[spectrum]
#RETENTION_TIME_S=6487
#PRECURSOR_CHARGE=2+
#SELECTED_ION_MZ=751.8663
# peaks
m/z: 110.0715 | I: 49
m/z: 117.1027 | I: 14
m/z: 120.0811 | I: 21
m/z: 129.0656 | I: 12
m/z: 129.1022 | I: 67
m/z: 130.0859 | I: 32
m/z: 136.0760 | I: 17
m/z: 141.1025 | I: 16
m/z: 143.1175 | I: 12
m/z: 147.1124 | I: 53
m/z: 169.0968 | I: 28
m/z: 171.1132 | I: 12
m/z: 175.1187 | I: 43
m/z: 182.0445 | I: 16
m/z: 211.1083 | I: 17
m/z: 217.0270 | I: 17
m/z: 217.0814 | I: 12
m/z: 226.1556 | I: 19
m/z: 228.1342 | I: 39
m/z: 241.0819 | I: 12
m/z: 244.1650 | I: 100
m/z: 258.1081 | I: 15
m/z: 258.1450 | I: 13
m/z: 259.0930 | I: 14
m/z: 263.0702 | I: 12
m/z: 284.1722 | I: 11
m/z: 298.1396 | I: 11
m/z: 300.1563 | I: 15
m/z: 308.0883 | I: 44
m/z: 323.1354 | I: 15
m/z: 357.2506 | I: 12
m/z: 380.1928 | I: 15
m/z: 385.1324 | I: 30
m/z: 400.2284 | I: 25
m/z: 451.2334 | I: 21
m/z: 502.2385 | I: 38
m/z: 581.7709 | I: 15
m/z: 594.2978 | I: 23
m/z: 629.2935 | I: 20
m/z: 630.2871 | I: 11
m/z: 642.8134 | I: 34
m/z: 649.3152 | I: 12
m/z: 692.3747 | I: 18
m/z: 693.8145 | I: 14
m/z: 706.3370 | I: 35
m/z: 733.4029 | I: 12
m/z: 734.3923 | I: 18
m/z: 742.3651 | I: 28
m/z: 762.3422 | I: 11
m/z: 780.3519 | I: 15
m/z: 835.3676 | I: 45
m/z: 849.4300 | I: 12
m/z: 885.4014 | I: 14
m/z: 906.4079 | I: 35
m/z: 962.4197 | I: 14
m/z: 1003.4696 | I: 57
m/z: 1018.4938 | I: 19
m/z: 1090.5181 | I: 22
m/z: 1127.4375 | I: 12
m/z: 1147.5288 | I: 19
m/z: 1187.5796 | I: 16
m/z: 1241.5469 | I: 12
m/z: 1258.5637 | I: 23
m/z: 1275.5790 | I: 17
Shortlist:
1) VQQEFELSEEHK | strong
PTMs: none
Calculated mass: 1501.7049 Da
Explained intensity: 31%
Bond coverage: 8 of 11
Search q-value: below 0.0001
Protein's organism: Danio rerio
Peaks accounted for:
- 147.1124: y1
- 284.1722: y2
- 629.2935: y5
- 742.3651: y6
- 1018.4938: y8
- 1147.5288: y9
- 1275.5790: y10
- 228.1342: b2
- 1090.5181: b9
- 129.1022: y1-H2O
- 130.0859: y1-NH3
- 1258.5637: y10-NH3
- 693.8145: y11-NH3++
- 211.1083: b2-NH3
- 110.0715: imm. H
- 120.0811: imm. F

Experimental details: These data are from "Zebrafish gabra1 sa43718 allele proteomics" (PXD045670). This sample is of Danio rerio origin. Experimental condition: material: whole brain homogenate. Proteins were digested with trypsin. Mass spectrometer used: Q Exactive.